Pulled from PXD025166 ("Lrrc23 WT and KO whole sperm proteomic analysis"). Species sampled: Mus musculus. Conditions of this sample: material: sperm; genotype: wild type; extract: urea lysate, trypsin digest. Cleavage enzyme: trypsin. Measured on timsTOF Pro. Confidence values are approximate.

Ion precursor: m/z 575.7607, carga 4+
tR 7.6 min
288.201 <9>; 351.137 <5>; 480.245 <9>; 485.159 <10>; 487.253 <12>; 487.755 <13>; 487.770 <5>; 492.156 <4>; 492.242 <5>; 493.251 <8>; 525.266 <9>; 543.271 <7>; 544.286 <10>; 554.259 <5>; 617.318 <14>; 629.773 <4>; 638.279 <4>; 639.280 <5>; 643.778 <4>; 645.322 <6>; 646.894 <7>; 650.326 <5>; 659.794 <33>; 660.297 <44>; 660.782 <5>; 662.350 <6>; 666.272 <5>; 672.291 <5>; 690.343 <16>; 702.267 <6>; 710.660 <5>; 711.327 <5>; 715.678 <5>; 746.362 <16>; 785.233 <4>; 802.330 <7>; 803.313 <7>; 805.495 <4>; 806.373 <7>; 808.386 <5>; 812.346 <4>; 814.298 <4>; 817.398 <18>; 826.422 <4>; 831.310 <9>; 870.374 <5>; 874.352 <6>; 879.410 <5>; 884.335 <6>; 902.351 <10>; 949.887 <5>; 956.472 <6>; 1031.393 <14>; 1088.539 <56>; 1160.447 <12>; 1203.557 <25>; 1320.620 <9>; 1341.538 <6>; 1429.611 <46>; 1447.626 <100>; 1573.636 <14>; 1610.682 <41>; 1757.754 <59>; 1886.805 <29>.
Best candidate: [Carbamidomethyl]-LDKEFYEDDDRAEAEEIR, 0.60 / LD[Carbamidomethyl]KEFYEDDDRAEAEEIR, 0.05 / something unlisted, 0.35
Same sequence; the site is what is uncertain.
Measured neutral mass: 2299.014 Da
Assignments (top candidate): 288.201 [y(2)] | 617.318 [y(5)] | 746.362 [y(6)] | 817.398 [y(7)] | 487.253 [y(8) 2+] | 1088.539 [y(9)] | 1203.557 [y(10)] | 659.794 [y(11) 2+] | 1447.626 [y(12)] | 1610.682 [y(13)] | 1757.754 [y(14)] | 1886.805 [y(15)] | 672.291 [y(16) 3+] | 543.271 [b(4)] | 690.343 [b(5)] | 956.472 [y(8)-NH3] | 1429.611 [y(12)-H2O] | 870.374 [y(14)-H2O 2+] | 525.266 [b(4)-H2O] | 662.350 [a(5)] | 487.755 [y(8) 2+ isotope] | 660.297 [y(11) 2+ isotope]